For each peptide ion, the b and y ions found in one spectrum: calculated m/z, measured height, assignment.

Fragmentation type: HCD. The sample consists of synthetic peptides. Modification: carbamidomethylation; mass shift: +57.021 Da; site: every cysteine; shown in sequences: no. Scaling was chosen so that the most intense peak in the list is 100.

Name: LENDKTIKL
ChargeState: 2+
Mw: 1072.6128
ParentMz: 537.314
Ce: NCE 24
|| m/z || intensité || attribution ||
|| 132.1019 || 11 || y1 ||
|| 243.1339 || 73 || b2 ||
|| 260.1969 || 43 || y2 ||
|| 357.1768 || 8 || b3 ||
|| 416.2504 || 43 || y7++ ||
|| 471.7664 || 100 || b8++ ||
|| 472.2038 || 15 || b4 ||
|| 474.3286 || 11 || y4 ||
|| 480.7717 || 78 || y8++ ||
|| 602.4236 || 14 || y5 ||
|| 701.3464 || 13 || b6 ||
|| 814.4305 || 96 || b7 ||
|| 831.4935 || 84 || y7 ||
|| 942.5255 || 19 || b8 ||
|| 960.5360 || 14 || y8 ||

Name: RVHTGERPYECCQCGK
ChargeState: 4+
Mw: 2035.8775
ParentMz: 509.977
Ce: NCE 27
|| m/z || intensité || attribution ||
|| 147.1128 || 25 || y1 ||
|| 197.1215 || 46 || b3++ ||
|| 204.1343 || 38 || y2 ||
|| 247.6453 || 27 || b4++ ||
|| 256.1768 || 15 || b2 ||
|| 326.6307 || 7 || y5++ ||
|| 340.6774 || 10 || b6++ ||
|| 364.1649 || 40 || y3 ||
|| 393.2357 || 89 || b3 ||
|| 406.6460 || 20 || y6++ ||
|| 409.2073 || 31 || b10+++ ||
|| 418.7279 || 9 || b7++ ||
|| 462.5508 || 24 || b11+++ ||
|| 492.2235 || 32 || y4 ||
|| 548.7859 || 12 || b9++ ||
|| 548.8903 || 49 || y13+++ ||
|| 558.5806 || 20 || b13+++ ||
|| 594.5766 || 9 || y14+++ ||
|| 613.3073 || 81 || b10++ ||
|| 652.2542 || 55 || y5 ||
|| 693.3226 || 39 || b11++ ||
|| 743.7972 || 30 || y11++ ||
|| 772.3080 || 100 || y12++ ||
|| 812.2848 || 43 || y6 ||
|| 822.8318 || 62 || y13++ ||
|| 837.3672 || 23 || b13++ ||

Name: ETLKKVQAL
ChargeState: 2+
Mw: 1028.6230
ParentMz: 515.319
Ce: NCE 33
|| m/z || intensité || attribution ||
|| 132.1019 || 78 || y1 ||
|| 203.1390 || 100 || y2 ||
|| 231.0975 || 55 || b2 ||
|| 331.1976 || 18 || y3 ||
|| 343.7316 || 11 || y6++ ||
|| 400.2737 || 50 || y7++ ||
|| 414.2529 || 11 || b7++ ||
|| 430.2660 || 7 || y4 ||
|| 449.7715 || 53 || b8++ ||
|| 450.7975 || 74 || y8++ ||
|| 472.2766 || 9 || b4 ||
|| 558.3610 || 72 || y5 ||
|| 600.3715 || 12 || b5 ||
|| 686.4559 || 100 || y6 ||
|| 699.4399 || 24 || b6 ||
|| 799.5400 || 54 || y7 ||
|| 827.4985 || 18 || b7 ||
|| 898.5356 || 9 || b8 ||
|| 900.5877 || 5 || y8 ||

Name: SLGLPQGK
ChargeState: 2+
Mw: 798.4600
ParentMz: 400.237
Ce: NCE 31
|| m/z || intensité || attribution ||
|| 147.1128 || 6 || y1 ||
|| 201.1234 || 24 || b2 ||
|| 204.1343 || 9 || y2 ||
|| 258.1448 || 19 || b3 ||
|| 332.1928 || 4 || y3 ||
|| 356.7213 || 1 || y7++ ||
|| 429.2456 || 100 || y4 ||
|| 542.3297 || 6 || y5 ||
|| 599.3511 || 72 || y6 ||
|| 712.4352 || 1 || y7 ||

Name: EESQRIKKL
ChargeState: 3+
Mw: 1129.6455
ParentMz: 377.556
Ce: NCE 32
|| m/z || intensité || attribution ||
|| 132.1019 || 37 || y1 ||
|| 260.1969 || 62 || y2 ||
|| 329.2421 || 19 || y5++ ||
|| 393.2714 || 20 || y6++ ||
|| 436.7874 || 100 || y7++ ||
|| 500.2827 || 48 || b8++ ||
|| 657.4770 || 16 || y5 ||
|| 871.4632 || 23 || b7 ||

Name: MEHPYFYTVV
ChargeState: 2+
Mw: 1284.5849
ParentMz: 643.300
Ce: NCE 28
|| m/z || intensité || attribution ||
|| 118.0863 || 45 || y1 ||
|| 217.1547 || 72 || y2 ||
|| 398.1493 || 45 || b3 ||
|| 535.2260 || 42 || b8++ ||
|| 658.2654 || 25 || b5 ||
|| 805.3338 || 75 || b6 ||
|| 968.3971 || 79 || b7 ||
|| 1069.4448 || 100 || b8 ||
|| 1168.5132 || 27 || b9 ||

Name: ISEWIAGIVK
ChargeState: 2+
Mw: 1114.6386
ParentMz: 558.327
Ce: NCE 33
|| m/z || intensité || attribution ||
|| 147.1128 || 11 || y1 ||
|| 201.1234 || 26 || b2 ||
|| 246.1812 || 19 || y2 ||
|| 300.7076 || 2 || y6++ ||
|| 330.1660 || 6 || b3 ||
|| 359.2653 || 7 || y3 ||
|| 393.7473 || 3 || y7++ ||
|| 416.2867 || 31 || y4 ||
|| 487.3239 || 64 || y5 ||
|| 516.2453 || 10 || b4 ||
|| 600.4079 || 57 || y6 ||
|| 757.3879 || 7 || b7 ||
|| 786.4872 || 65 || y7 ||
|| 915.5298 || 50 || y8 ||
|| 1002.5618 || 100 || y9 ||

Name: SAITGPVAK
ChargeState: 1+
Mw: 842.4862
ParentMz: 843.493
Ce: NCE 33
|| m/z || intensité || attribution ||
|| 147.1128 || 3 || y1 ||
|| 159.0764 || 3 || b2 ||
|| 218.1499 || 40 || y2 ||
|| 272.1605 || 16 || b3 ||
|| 317.2183 || 4 || y3 ||
|| 373.2082 || 17 || b4 ||
|| 414.2711 || 87 || y4 ||
|| 430.2296 || 18 || b5 ||
|| 471.2926 || 100 || y5 ||
|| 527.2824 || 8 || b6 ||
|| 572.3402 || 83 || y6 ||
|| 626.3508 || 13 || b7 ||
|| 685.4243 || 19 || y7 ||
|| 697.3879 || 8 || b8 ||
|| 756.4614 || 3 || y8 ||

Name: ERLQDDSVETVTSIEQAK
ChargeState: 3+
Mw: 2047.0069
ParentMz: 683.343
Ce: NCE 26
|| m/z || intensité || attribution ||
|| 147.1128 || 2 || y1 ||
|| 346.2085 || 5 || y3 ||
|| 388.7111 || 4 || y7++ ||
|| 422.6934 || 3 || b7++ ||
|| 472.2276 || 9 || b8++ ||
|| 475.2511 || 12 || y4 ||
|| 536.7489 || 13 || b9++ ||
|| 587.2728 || 13 || b10++ ||
|| 588.3351 || 14 || y5 ||
|| 636.8069 || 3 || b11++ ||
|| 675.3672 || 37 || y6 ||
|| 687.3308 || 12 || b12++ ||
|| 757.3475 || 3 || b6 ||
|| 761.3676 || 19 || y14++ ||
|| 776.4149 || 100 || y7 ||
|| 844.3795 || 24 || b7 ||
|| 875.4833 || 17 || y8 ||
|| 943.4479 || 30 || b8 ||
|| 976.5309 || 23 || y9 ||
|| 1072.4906 || 18 || b9 ||
|| 1105.5735 || 13 || y10 ||
|| 1173.5382 || 13 || b10 ||

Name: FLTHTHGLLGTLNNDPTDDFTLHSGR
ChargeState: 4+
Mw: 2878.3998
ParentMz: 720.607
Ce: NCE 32
|| m/z || intensité || attribution ||
|| 175.1190 || 7 || y1 ||
|| 228.6193 || 8 || y4++ ||
|| 232.1404 || 10 || y2 ||
|| 261.1598 || 16 || b2 ||
|| 285.1613 || 3 || y5++ ||
|| 319.1725 || 34 || y3 ||
|| 335.6852 || 4 || y6++ ||
|| 362.2074 || 3 || b3 ||
|| 369.1901 || 2 || b6++ ||
|| 397.7008 || 28 || b7++ ||
|| 409.2194 || 10 || y7++ ||
|| 415.8668 || 5 || y11+++ ||
|| 431.2434 || 5 || b12+++ ||
|| 454.2429 || 38 || b8++ ||
|| 456.2314 || 50 || y4 ||
|| 466.7329 || 7 || y8++ ||
|| 469.2578 || 1 || b13+++ ||
|| 492.2234 || 1 || y13+++ ||
|| 499.2664 || 4 || b4 ||
|| 510.7849 || 19 || b9++ ||
|| 524.2463 || 8 || y9++ ||
|| 539.2957 || 18 || b10++ ||
|| 567.9324 || 1 || y15+++ ||
|| 569.3154 || 25 || y5 ||
|| 574.7702 || 10 || y10++ ||
|| 589.8195 || 19 || b11++ ||
|| 600.3140 || 6 || b5 ||
|| 623.2966 || 100 || y11++ ||
|| 646.3615 || 4 || b12++ ||
|| 670.3631 || 26 || y6 ||
|| 680.8101 || 13 || y12++ ||
|| 688.3325 || 2 || b19+++ ||
|| 703.3830 || 7 || b13++ ||
|| 715.0187 || 1 || y20+++ ||
|| 737.3729 || 6 || b6 ||
|| 737.8315 || 8 || y13++ ||
|| 760.4044 || 9 || b14++ ||
|| 794.3875 || 13 || y22+++ ||
|| 794.3944 || 13 || b7 ||
|| 794.8530 || 14 || y14++ ||
|| 817.4315 || 23 || y7 ||
|| 817.9179 || 6 || b15++ ||
|| 851.3950 || 3 || y15++ ||
|| 901.9188 || 2 || y16++ ||
|| 902.4366 || 2 || b25+++ ||
|| 907.4785 || 22 || b8 ||
|| 930.4296 || 5 || y17++ ||
|| 932.4584 || 18 || y8 ||
|| 974.4816 || 1 || b18++ ||
|| 986.9716 || 2 || y18++ ||
|| 1020.5625 || 12 || b9 ||
|| 1031.9951 || 1 || b19++ ||
|| 1047.4854 || 18 || y9 ||
|| 1077.5840 || 5 || b10 ||
|| 1140.5538 || 1 || y21++ ||
|| 1148.5331 || 13 || y10 ||
|| 1178.6317 || 4 || b11 ||
|| 1245.5858 || 31 || y11 ||
|| 1291.7157 || 1 || b12 ||
|| 1360.6128 || 3 || y12 ||
|| 1405.7587 || 1 || b13 ||
|| 1474.6558 || 1 || y13 ||
|| 1588.6986 || 1 || y14 ||
|| 1634.8285 || 1 || b15 ||